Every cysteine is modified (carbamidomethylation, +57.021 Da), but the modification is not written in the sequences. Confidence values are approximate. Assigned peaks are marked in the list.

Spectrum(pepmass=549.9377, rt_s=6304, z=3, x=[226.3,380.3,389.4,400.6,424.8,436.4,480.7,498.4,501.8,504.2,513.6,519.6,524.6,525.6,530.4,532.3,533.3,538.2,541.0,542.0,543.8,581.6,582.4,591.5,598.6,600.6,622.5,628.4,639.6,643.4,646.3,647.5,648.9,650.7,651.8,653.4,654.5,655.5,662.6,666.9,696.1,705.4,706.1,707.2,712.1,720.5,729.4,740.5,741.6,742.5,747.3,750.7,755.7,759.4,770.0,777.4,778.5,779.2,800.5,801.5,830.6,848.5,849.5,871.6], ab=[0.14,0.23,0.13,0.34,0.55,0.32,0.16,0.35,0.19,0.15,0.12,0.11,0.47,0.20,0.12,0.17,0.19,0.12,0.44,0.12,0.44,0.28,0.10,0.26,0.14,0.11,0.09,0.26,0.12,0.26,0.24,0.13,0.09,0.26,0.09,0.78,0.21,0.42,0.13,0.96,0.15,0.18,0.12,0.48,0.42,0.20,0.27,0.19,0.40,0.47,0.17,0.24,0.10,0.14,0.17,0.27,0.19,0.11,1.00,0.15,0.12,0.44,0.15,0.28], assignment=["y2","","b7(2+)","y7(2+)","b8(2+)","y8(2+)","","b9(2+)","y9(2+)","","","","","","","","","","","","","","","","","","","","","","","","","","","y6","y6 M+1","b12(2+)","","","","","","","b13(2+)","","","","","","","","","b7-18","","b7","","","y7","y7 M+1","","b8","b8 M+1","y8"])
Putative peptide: VCDVATMAFENAIAK[Label:13C(6)15N(2)] (prob. 90%)
Molecular formula: C64[13C]6H114N16[15N]2O23S2 | Theoretical neutral mass: 1646.7888 Da | Species: Staphylococcus aureus

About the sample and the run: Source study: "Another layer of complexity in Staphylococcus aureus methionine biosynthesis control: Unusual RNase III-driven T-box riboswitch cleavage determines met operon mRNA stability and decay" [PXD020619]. Taxon: Staphylococcus aureus subsp. aureus str. Newman. The enzyme used for digestion was trypsin. The data were collected using CID fragmentation. Fragment tolerance: 0.5 m/z.